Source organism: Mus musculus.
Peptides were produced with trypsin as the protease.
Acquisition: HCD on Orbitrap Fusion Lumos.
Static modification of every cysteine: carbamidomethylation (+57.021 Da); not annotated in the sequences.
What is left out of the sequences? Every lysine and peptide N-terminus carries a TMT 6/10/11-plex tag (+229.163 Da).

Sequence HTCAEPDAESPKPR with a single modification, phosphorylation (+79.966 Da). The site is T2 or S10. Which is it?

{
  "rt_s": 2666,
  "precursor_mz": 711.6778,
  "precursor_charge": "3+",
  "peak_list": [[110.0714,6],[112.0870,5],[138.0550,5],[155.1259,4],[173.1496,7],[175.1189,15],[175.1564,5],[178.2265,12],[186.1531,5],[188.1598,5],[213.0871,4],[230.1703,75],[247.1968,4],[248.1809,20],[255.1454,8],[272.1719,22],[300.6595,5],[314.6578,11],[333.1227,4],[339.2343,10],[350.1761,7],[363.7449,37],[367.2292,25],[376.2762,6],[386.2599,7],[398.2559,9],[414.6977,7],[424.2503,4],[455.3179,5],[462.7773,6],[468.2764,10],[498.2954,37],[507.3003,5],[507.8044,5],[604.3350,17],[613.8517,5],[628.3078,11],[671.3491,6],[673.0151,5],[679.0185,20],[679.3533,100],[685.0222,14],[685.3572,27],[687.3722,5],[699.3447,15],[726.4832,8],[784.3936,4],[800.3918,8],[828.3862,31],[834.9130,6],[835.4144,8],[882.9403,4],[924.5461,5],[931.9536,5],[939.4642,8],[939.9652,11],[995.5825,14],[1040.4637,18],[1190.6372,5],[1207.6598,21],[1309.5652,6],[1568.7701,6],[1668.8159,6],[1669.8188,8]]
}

Modification site S10, peptide HTCAEPDAES(+79.97)PKPR. The ion evidence from b4 at 699.3447, b5 at 828.3862 and b7 at 1040.4637 matches a modified S10 and not a modification on T2.

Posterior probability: 99%
Assigned peaks: 230.1703 -> cleaved tag, 363.7449 -> y4²⁺, 498.2954 -> y7-H3PO4²⁺, 828.3862 -> b5, 367.2292 -> b1, 272.1719 -> y2, 1207.6598 -> y9-H3PO4, 679.0185 -> p-H3PO4³⁺, 1040.4637 -> b7, 604.3350 -> y9-H3PO4²⁺, 175.1189 -> y1, 699.3447 -> b4, 995.5825 -> y7-H3PO4, 628.3078 -> b3, 314.6578 -> b3²⁺, 468.2764 -> b2, 339.2343 -> a1, 398.2559 -> y5-H3PO4²⁺, 255.1454 -> y2-NH3, 726.4832 -> y4, 1669.8188 -> y13-H3PO4 iso1, 800.3918 -> a5, 835.4144 -> y13-H3PO4²⁺ iso1, 414.6977 -> b5²⁺, 350.1761 -> b4²⁺, 671.3491 -> a4, 110.0714 -> immonium H, 1668.8159 -> y13-H3PO4, 834.9130 -> y13-H3PO4²⁺, 1309.5652 -> b10-H3PO4, 462.7773 -> y6-H3PO4²⁺, 924.5461 -> y6-H3PO4, 455.3179 -> internal-PK, 112.0870 -> immonium R-NH3, 333.1227 -> internal-TCA, 784.3936 -> y12-H3PO4²⁺, 213.0871 -> internal-PD